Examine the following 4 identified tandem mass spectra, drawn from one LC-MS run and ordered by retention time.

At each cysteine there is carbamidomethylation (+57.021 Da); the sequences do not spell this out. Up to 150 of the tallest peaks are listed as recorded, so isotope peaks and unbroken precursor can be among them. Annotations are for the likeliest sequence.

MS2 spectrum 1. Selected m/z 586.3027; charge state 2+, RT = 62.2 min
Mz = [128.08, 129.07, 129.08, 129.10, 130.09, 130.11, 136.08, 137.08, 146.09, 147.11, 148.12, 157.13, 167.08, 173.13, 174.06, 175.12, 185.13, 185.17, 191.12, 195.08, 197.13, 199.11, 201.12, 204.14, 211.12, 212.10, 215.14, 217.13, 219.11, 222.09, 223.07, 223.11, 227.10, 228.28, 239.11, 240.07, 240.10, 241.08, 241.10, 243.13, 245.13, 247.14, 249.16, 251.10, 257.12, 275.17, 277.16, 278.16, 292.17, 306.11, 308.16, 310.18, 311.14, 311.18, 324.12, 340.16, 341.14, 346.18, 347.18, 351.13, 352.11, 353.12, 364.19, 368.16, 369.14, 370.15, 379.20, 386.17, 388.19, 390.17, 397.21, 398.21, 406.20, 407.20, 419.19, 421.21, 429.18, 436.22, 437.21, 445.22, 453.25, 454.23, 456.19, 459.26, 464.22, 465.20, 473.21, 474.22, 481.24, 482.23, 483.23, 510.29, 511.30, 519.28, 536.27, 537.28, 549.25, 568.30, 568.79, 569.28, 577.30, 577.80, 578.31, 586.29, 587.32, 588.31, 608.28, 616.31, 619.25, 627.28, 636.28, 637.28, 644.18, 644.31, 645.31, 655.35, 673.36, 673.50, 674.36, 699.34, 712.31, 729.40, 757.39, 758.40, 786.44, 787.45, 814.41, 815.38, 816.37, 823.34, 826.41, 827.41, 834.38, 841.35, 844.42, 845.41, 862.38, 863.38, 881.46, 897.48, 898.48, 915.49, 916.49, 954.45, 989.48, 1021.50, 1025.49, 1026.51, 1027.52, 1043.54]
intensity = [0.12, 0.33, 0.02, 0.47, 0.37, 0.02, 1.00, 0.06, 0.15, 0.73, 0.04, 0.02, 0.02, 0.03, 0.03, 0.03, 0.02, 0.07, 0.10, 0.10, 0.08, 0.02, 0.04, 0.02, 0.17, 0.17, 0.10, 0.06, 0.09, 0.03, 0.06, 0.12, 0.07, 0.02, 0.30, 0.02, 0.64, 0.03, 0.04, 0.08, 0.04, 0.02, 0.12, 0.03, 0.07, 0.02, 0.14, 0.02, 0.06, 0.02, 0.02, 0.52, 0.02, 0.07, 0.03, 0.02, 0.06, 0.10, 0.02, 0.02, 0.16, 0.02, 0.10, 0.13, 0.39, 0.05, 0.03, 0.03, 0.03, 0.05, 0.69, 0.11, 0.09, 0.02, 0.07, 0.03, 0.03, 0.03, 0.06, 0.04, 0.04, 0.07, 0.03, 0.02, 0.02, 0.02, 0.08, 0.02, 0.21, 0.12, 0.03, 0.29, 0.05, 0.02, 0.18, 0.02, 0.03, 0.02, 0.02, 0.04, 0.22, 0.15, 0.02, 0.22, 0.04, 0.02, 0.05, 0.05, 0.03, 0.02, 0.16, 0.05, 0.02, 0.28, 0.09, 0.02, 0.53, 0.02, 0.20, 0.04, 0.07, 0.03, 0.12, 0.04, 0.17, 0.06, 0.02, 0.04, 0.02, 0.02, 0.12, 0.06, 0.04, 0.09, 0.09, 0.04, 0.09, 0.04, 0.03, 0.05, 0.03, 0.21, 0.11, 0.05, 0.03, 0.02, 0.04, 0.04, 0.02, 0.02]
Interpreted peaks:
* 147.11 = y1
* 310.18 = y2
* 397.21 = y3
* 510.29 = y4
* 673.36 = y5
* 786.44 = y6
* 915.49 = y7
* 1043.54 = y8
* 257.12 = b2
* 386.17 = b3
* 1025.49 = b8
* 129.10 = y1-H2O
* 130.09 = y1-NH3
* 292.17 = y2-H2O
* 379.20 = y3-H2O
* 655.35 = y5-H2O
* 897.48 = y7-H2O
* 1026.51 = y8-NH3
* 239.11 = b2-H2O
* 240.10 = b2-NH3
* 368.16 = b3-H2O
* 369.14 = b3-NH3
* 481.24 = b4-H2O
* 482.23 = b4-NH3
* 644.31 = b5-H2O
* 757.39 = b6-H2O
* 844.42 = b7-H2O
* 845.41 = b7-NH3
* 577.30 = precursor-H2O²⁺
* 173.13 = int(IS-CO)
* 201.12 = int(IS)
* 215.14 = int(EI-CO)
* 223.11 = int(SY-CO)
* 243.13 = int(EI)
* 249.16 = int(IY-CO)
* 251.10 = int(SY)
* 277.16 = int(IY)
* 346.18 = int(YIS-H2O)
* 364.19 = int(YIS)
* 388.19 = int(EIY-H2O)
* 406.20 = int(EIY)
* 519.28 = int(EIYI)
* 136.08 = Y immonium
* 130.11 = y1-H2O+i
* 137.08 = Y immonium+i
* 148.12 = y1+i
* 241.10 = b2-NH3+i
* 278.16 = int(IY)+i
* 311.18 = y2+i
* 347.18 = int(YIS-H2O)+i
* 370.15 = b3-NH3+i
* 398.21 = y3+i
* 407.20 = int(EIY)+i
* 483.23 = b4-NH3+i
* 511.30 = y4+i
* 577.80 = precursor-H2O²⁺+i
* 645.31 = b5-H2O+i
* 674.36 = y5+i
* 758.40 = b6-H2O+i
* 787.45 = y6+i
* 898.48 = y7-H2O+i
* 916.49 = y7+i
Best match: QQEIYISYK
How sure: very high
Mods: none
Explained intensity: 68%
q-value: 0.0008

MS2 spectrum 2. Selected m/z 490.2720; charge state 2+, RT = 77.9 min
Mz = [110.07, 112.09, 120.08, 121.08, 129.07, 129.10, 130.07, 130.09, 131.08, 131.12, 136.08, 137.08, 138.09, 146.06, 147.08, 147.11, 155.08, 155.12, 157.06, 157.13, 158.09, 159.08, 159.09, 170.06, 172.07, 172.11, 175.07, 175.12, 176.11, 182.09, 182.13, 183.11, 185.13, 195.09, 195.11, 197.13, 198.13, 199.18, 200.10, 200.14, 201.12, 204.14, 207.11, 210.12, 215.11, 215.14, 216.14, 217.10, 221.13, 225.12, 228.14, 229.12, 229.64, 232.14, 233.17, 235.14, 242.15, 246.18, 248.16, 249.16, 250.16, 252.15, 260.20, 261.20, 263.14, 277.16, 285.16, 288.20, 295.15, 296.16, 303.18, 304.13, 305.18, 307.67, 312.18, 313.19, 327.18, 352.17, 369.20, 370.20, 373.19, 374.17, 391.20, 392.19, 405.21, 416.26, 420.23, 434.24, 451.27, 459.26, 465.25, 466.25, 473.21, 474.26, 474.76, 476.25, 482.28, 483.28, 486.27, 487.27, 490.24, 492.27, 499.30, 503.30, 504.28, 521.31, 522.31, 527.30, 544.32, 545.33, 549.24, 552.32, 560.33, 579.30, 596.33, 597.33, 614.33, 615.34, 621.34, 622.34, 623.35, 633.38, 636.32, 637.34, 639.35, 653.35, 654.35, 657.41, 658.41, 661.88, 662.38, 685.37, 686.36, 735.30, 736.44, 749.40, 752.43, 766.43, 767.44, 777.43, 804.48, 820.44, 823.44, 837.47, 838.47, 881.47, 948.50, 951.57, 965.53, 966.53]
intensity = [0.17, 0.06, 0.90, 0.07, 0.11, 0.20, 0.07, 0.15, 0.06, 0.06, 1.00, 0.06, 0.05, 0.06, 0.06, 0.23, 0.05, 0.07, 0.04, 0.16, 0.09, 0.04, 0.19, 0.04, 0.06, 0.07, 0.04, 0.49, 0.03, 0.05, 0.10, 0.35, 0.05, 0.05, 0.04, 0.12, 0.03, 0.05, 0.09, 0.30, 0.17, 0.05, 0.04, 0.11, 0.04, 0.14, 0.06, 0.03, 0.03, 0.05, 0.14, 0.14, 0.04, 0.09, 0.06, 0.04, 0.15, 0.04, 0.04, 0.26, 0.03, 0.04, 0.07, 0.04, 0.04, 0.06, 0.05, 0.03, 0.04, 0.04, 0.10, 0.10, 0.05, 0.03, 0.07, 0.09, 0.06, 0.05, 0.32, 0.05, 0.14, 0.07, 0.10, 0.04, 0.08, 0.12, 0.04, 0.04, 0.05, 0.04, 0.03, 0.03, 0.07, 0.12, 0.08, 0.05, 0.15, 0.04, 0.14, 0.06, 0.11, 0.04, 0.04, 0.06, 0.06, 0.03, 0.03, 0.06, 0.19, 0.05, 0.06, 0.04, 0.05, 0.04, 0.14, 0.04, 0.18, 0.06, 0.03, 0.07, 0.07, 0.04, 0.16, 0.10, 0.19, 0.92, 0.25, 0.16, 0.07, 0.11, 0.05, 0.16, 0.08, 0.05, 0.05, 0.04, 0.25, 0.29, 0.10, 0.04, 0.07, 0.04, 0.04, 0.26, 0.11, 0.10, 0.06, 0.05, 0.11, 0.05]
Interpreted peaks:
* 175.12 = y1
* 232.14 = y2
* 303.18 = y3
* 416.26 = y4
* 544.32 = y5
* 657.41 = y6
* 804.48 = y7
* 175.07 = b2
* 158.09 = y1-NH3
* 215.11 = y2-NH3
* 527.30 = y5-NH3
* 157.06 = b2-H2O
* 304.13 = b3-H2O
* 147.08 = a2
* 112.09 = R-NH3 immonium
* 120.08 = F immonium
* 121.08 = F immonium+i
* 545.33 = y5+i
* 658.41 = y6+i
Best match: SSFLQLAGR isolated at M+1
How sure: high
Mods: none
Explained intensity: 18%
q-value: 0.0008

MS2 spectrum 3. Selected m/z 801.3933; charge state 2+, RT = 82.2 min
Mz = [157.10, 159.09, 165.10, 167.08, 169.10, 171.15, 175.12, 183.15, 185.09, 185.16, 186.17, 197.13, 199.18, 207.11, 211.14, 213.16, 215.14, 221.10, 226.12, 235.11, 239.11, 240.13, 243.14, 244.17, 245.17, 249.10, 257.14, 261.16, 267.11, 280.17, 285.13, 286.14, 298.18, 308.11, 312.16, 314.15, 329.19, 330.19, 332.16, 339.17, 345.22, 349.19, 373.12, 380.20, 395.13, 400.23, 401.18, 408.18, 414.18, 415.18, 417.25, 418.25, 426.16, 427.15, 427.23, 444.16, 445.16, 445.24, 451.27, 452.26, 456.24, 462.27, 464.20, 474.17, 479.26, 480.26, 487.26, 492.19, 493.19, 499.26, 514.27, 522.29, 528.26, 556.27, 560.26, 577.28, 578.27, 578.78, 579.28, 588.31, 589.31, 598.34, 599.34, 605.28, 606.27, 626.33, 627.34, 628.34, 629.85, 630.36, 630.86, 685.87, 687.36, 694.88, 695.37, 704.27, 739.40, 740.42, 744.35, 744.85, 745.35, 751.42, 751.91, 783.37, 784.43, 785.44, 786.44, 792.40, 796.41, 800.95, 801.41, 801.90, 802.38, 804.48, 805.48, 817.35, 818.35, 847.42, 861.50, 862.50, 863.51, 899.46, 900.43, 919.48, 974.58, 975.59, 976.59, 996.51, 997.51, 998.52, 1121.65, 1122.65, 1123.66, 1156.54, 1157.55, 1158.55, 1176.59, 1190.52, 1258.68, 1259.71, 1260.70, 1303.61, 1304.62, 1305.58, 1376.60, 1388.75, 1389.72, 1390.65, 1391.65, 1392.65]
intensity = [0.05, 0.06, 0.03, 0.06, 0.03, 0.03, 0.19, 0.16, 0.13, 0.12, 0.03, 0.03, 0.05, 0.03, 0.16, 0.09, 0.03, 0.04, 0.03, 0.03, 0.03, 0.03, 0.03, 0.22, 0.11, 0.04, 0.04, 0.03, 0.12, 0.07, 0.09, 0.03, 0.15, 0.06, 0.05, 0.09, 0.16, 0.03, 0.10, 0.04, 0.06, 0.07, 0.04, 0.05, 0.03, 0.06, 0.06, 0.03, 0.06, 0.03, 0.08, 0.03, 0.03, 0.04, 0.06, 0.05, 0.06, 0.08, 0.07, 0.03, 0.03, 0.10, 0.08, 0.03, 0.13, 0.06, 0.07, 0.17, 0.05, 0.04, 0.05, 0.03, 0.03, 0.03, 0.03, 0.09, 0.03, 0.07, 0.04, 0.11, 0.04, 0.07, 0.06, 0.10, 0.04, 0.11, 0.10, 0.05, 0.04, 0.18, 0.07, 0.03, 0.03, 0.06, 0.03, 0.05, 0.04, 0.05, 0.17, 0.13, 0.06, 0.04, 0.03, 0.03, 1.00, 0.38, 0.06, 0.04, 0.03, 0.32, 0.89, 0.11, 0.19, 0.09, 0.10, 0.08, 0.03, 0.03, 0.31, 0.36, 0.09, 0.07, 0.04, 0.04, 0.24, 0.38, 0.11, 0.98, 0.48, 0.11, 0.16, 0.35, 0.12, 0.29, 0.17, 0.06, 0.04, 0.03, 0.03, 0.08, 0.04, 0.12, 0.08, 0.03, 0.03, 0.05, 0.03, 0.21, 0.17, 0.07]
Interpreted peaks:
* 175.12 = y1
* 329.19 = y3
* 400.23 = y4
* 487.26 = y5
* 588.31 = y6
* 784.43 = y8
* 899.46 = y9
* 996.51 = y10
* 1156.54 = y11
* 578.78 = y11²⁺
* 1303.61 = y12
* 1390.65 = y13
* 744.35 = y14²⁺
* 211.14 = b2
* 298.18 = b3
* 445.24 = b4
* 605.28 = b5
* 817.35 = b7
* 312.16 = y3-NH3
* 280.17 = b3-H2O
* 427.23 = b4-H2O
* 183.15 = a2
* 417.25 = a4
* 577.28 = a5
* 157.10 = int(PS-CO)
* 167.08 = int(PS-H2O)
* 169.10 = int(AP)
* 185.09 = int(PS)
* 207.11 = int(SF-CO)
* 226.12 = int(APG)
* 235.11 = int(SF)
* 308.11 = int(FC)
* 314.15 = int(PSF-H2O)
* 332.16 = int(PSF)
* 373.12 = int(CPD)
* 492.19 = int(PSFC)
* 704.27 = int(PSFCPD)
* 493.19 = int(PSFC)+i
* 579.28 = y11²⁺+i
* 744.85 = y14²⁺+i
* 745.35 = y14²⁺+2i
* 785.44 = y8+i
* 786.44 = y8+2i
* 997.51 = y10+i
* 998.52 = y10+2i
* 1157.55 = y11+i
* 1158.55 = y11+2i
* 1304.62 = y12+i
* 1391.65 = y13+i
* 1392.65 = y13+2i
Best match: LPSFCPDPVTSAPGR isolated at M+1
How sure: very high
Mods: only the fixed ones
Explained intensity: 47%
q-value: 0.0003

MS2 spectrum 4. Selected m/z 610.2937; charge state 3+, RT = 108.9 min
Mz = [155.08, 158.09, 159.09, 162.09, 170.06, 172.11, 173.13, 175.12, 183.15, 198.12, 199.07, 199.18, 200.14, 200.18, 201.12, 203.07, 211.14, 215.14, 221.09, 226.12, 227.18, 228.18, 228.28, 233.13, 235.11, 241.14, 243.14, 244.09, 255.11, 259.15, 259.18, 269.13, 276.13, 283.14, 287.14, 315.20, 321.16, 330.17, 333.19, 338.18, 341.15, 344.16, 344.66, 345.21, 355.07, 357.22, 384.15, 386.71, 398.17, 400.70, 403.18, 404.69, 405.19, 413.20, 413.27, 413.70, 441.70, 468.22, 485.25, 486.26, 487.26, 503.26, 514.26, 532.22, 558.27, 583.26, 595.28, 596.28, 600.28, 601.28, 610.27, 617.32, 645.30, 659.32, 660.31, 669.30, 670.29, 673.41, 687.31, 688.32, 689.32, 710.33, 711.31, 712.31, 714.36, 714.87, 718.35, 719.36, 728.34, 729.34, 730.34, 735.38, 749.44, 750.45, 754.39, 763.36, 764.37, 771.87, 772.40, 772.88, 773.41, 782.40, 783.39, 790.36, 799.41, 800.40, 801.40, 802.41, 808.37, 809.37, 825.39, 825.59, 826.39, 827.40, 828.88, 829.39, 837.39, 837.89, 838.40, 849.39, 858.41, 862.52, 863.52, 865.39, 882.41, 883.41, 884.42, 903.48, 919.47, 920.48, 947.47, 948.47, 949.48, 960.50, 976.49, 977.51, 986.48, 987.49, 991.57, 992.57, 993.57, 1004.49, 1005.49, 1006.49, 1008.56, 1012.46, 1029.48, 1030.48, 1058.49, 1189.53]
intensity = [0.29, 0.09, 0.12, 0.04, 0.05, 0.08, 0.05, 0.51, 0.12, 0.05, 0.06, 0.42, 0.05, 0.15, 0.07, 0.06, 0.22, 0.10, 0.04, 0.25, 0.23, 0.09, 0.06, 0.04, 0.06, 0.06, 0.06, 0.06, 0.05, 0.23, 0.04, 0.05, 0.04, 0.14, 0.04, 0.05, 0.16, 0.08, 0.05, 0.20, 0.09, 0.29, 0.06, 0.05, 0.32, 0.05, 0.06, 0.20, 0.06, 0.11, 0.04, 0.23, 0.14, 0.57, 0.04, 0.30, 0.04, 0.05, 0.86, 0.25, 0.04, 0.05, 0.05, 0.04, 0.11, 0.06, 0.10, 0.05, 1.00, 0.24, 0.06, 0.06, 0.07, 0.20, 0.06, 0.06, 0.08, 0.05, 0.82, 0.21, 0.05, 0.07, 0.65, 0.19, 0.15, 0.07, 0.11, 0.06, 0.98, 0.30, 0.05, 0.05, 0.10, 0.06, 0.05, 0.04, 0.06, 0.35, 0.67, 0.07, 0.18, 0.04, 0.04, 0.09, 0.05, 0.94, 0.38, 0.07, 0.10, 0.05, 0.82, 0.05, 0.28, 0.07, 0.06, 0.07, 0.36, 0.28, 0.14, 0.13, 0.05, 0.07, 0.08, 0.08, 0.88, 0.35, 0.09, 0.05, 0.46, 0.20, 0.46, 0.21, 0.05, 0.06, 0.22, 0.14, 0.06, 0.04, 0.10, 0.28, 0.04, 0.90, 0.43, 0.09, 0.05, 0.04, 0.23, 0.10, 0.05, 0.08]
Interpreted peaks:
* 175.12 = y1
* 338.18 = y2
* 485.25 = y3
* 600.28 = y4
* 728.34 = y5
* 825.39 = y6
* 413.20 = y6²⁺
* 882.41 = y7
* 1029.48 = y8
* 714.36 = y11²⁺
* 771.87 = y12²⁺
* 837.39 = y13²⁺
* 287.14 = b2
* 558.27 = b4
* 687.31 = b5
* 344.16 = b5²⁺
* 800.40 = b6
* 400.70 = b6²⁺
* 947.47 = b7
* 1004.49 = b8
* 158.09 = y1-NH3
* 321.16 = y2-NH3
* 468.22 = y3-NH3
* 583.26 = y4-NH3
* 710.33 = y5-H2O
* 711.31 = y5-NH3
* 808.37 = y6-NH3
* 404.69 = y6-NH3²⁺
* 865.39 = y7-NH3
* 1012.46 = y8-NH3
* 763.36 = y12-NH3²⁺
* 828.88 = y13-NH3²⁺
* 269.13 = b2-H2O
* 669.30 = b5-H2O
* 670.29 = b5-NH3
* 986.48 = b8-H2O
* 259.15 = a2
* 659.32 = a5
* 919.47 = a7
* 976.49 = a8
* 155.08 = int(GP)
* 198.12 = int(PQ-CO)
* 215.14 = int(EL-CO)
* 226.12 = int(PQ)
* 243.14 = int(EL)
* 244.09 = int(QD)
* 283.14 = int(GPQ)
* 341.15 = int(PQD)
* 398.17 = int(GPQD)
* 403.18 = int(MDR)
* 514.26 = int(DREL)
* 532.22 = int(MDRE)
* 344.66 = b5²⁺+i
* 405.19 = y6-NH3²⁺+i
* 413.70 = y6²⁺+i
* 486.26 = y3+i
* 487.26 = y3+2i
* 601.28 = y4+i
* 688.32 = b5+i
* 689.32 = b5+2i
* 712.31 = y5-NH3+i
* 729.34 = y5+i
* 730.34 = y5+2i
* 801.40 = b6+i
* 802.41 = b6+2i
* 809.37 = y6-NH3+i
* 826.39 = y6+i
* 827.40 = y6+2i
* 837.89 = y13²⁺+i
* 838.40 = y13²⁺+2i
* 883.41 = y7+i
* 884.42 = y7+2i
* 920.48 = a7+i
* 948.47 = b7+i
* 949.48 = b7+2i
* 1005.49 = b8+i
* 1006.49 = b8+2i
* 1030.48 = y8+i
Best match: [+42.0106]-LMDRELFGPQDFYR
How sure: high
Mods: acetylation on the N-terminus
Explained intensity: 74%
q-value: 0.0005

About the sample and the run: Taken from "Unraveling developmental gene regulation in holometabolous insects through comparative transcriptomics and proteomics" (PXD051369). The sample was taken from Bombyx mori. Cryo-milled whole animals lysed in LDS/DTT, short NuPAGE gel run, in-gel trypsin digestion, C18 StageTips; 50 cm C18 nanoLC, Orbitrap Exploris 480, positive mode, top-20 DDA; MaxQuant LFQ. Enzyme: trypsin. The instrument was Orbitrap Exploris 480, and the fragmentation method was HCD.